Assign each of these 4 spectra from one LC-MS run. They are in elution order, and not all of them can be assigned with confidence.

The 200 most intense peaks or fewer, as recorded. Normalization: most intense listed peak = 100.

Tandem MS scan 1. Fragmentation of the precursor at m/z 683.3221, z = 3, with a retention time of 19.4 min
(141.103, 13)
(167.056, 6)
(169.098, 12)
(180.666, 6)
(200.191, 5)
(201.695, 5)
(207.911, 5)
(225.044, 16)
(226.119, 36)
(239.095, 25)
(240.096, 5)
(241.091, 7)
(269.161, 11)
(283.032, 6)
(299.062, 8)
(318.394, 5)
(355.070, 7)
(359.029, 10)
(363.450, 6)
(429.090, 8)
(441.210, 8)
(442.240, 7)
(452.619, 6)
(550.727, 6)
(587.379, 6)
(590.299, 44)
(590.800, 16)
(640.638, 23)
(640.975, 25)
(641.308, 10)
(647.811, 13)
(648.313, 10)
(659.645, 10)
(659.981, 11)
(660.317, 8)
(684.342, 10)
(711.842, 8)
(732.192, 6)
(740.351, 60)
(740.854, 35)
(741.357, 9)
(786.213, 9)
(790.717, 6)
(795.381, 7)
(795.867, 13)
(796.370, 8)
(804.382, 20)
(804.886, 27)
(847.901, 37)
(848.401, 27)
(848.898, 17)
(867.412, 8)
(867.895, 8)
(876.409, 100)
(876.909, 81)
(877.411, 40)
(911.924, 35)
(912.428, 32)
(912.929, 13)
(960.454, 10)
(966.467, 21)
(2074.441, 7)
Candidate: AGPAGSQGQDGRP(ox)GPP(ox)GP(ox)SGPR
Chance of being right: 0.10
Could also be: AGPAGSQGQDGRP(ox)GPP(ox)GPSGP(ox)R (confidence 0.10); AGPAGSQGQDGRP(ox)GP(ox)P(ox)GPSGPR (confidence 0.10)
These differ only in where the modification sits.
Marked peaks (best match):
int PA-CO: 141.103
int PA: 169.098
b3: 226.119
b6: 441.210
y12^2: 590.299
y12^2 M+1: 590.800
y20^3: 640.638
y20^3 M+1: 640.975
y20^3 M+2: 641.308
y13^2: 647.811
y13^2 M+1: 648.313
y21^3: 659.645
y21^3 M+1: 659.981
y21^3 M+2: 660.317
y14^2: 711.842
y15^2: 740.351
y15^2 M+1: 740.854
y15^2 M+2: 741.357
y16-H2O^2: 795.381
y16-NH3^2: 795.867
y16-NH3^2 M+1: 796.370
y16^2: 804.382
y16^2 M+1: 804.886
y17^2: 847.901
y17^2 M+1: 848.401
y17^2 M+2: 848.898
y18-H2O^2: 867.412
y18-NH3^2: 867.895
y18^2: 876.409
y18^2 M+1: 876.909
y18^2 M+2: 877.411
y19^2: 911.924
y19^2 M+1: 912.428
y19^2 M+2: 912.929
y20^2: 960.454
y10: 966.467

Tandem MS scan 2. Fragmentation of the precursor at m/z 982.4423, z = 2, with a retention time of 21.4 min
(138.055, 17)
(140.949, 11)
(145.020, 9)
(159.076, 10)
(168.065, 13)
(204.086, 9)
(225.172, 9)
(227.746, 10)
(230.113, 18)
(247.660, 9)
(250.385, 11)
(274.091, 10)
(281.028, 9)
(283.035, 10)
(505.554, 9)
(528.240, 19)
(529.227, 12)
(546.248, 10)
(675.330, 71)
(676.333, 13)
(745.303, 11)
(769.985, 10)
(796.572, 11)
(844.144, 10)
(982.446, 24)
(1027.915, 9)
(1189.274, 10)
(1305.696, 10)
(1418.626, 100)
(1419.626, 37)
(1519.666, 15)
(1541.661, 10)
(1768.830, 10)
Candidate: SAASQTPSTEEAEPSQSEK
Chance of being right: 0.90
Intensity explained: 55%
Marked peaks:
b2: 159.076
b3: 230.113
b6-H2O: 528.240
b6-NH3: 529.227
b6: 546.248
y6: 675.330
y6 M+1: 676.333
y13: 1418.626
y13 M+1: 1419.626
y14: 1519.666

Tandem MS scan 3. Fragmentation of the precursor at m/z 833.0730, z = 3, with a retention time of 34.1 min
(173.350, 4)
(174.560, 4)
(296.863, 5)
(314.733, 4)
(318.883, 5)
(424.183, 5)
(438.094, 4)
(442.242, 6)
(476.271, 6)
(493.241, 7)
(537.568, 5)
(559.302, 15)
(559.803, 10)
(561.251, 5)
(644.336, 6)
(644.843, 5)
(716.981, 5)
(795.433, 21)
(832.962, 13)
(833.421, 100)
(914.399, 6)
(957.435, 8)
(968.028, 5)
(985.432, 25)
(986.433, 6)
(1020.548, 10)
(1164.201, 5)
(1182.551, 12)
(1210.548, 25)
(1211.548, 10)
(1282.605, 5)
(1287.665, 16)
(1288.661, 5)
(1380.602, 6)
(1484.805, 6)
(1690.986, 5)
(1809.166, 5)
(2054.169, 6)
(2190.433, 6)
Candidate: GDRGETGPSGAPGAP(ox)GPPGAP(ox)GPVGPAGK
Chance of being right: 0.35
Marked peaks:
int PGAP(ox)GP: 493.241
y13^2: 559.302
y13^2 M+1: 559.803
b13-H2O^2: 561.251
y15^2: 644.336
y15^2 M+1: 644.843
y9: 795.433
b10: 914.399
a11: 957.435
b11: 985.432
b11 M+1: 986.433
y12: 1020.548
a14: 1182.551
b14: 1210.548
b14 M+1: 1211.548
y15: 1287.665
y15 M+1: 1288.661
b16: 1380.602

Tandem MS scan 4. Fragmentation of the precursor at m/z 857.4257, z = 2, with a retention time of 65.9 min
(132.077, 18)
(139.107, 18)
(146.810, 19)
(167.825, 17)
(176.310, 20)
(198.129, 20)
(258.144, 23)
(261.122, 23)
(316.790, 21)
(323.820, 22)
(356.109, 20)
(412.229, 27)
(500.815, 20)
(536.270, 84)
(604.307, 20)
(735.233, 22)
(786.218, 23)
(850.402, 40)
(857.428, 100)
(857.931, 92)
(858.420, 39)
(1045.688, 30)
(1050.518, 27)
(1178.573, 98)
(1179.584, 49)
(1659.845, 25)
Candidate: (fo)-INRPPEDSIQPYEK
Chance of being right: 0.35
Marked peaks:
y2-H2O: 258.144
int PY: 261.122
b3: 412.229
y4: 536.270
b7: 850.402
precursor^2: 857.428
precursor^2 M+1: 857.931
b9: 1050.518
b10: 1178.573
b10 M+1: 1179.584

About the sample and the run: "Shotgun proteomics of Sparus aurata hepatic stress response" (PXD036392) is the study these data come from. The sample was prepared from Sparus aurata. Sample details: material: liver; trial: overcrowding; time: 54 days. Proteolysis: trypsin. The instrument in this experiment was Q Exactive.